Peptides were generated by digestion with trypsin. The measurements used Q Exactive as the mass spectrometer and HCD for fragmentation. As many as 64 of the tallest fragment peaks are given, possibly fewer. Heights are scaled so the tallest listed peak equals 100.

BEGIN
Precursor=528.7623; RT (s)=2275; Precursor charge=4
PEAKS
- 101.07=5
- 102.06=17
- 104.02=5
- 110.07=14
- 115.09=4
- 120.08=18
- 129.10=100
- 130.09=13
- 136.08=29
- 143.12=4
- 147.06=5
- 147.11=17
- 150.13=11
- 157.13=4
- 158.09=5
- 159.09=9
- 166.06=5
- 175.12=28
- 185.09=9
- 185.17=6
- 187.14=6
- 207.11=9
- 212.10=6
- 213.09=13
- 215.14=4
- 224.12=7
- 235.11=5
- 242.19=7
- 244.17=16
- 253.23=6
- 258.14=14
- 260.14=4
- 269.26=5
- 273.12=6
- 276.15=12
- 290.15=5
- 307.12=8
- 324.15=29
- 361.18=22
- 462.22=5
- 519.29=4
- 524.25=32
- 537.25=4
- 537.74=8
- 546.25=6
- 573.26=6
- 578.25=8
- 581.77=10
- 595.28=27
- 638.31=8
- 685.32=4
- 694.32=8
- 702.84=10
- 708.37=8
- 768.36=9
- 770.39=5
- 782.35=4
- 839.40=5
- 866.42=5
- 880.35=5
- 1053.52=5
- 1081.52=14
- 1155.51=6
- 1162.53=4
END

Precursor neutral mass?
Multiplying (m/z − 1.00728) by 4 gives a neutral mass of 2111.020 Da.

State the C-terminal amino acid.
Arginine, symbol R.

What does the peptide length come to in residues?
19 residues.

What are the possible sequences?
WHSSARPPGDALELAYADR (confidence 99%)

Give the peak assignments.
175.12  y1
290.15  y2
361.18  y3
524.25  y4
595.28  y5
708.37  y6
324.15  b2
546.25  b10^2+
1162.53  b11
581.77  b11^2+
638.31  b12^2+
702.84  b13^2+
158.09  y1-NH3
273.12  y2-NH3
578.25  y5-NH3
537.25  b10-H2O^2+
537.74  b10-NH3^2+
573.26  b11-NH3^2+
694.32  b13-NH3^2+
207.11  internal-AY-CO
235.11  internal-AY
102.06  imm. E
110.07  imm. H
136.08  imm. Y
159.09  imm. W

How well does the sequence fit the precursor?
The calculated m/z is 528.7619, so the error is +0.8 ppm.

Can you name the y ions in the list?
y1, y2, y3, y4, y5 and y6.